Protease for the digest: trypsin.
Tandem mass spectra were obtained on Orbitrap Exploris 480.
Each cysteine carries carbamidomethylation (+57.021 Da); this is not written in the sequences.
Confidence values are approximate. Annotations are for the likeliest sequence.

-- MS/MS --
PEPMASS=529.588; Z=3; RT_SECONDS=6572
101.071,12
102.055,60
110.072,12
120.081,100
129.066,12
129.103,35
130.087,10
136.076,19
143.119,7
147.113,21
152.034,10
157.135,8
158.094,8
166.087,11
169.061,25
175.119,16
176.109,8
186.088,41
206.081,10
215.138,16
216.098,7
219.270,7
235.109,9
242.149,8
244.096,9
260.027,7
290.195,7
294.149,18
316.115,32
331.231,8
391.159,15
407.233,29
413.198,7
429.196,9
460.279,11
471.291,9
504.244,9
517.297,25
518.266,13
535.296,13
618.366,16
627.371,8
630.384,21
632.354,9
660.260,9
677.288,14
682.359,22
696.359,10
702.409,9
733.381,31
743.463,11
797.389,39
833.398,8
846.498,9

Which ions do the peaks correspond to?
147.113 -> y1, 294.149 -> y2, 407.233 -> y3, 535.296 -> y4, 682.359 -> y5, 797.389 -> y6, 186.088 -> b2, 677.288 -> b6, 129.103 -> y1-H2O, 130.087 -> y1-NH3, 471.291 -> y4-CH4SO, 518.266 -> y4-NH3, 618.366 -> y5-CH4SO, 169.061 -> b2-NH3, 660.260 -> b6-NH3, 158.094 -> a2, 391.159 -> int. DFQ, 504.244 -> int. LDFQ, 101.071 -> imm(Q), 102.055 -> imm(E), 120.081 -> imm(F)

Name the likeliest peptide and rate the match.
GQFTNELDFQLM(ox)K
Match confidence: almost certain, 99%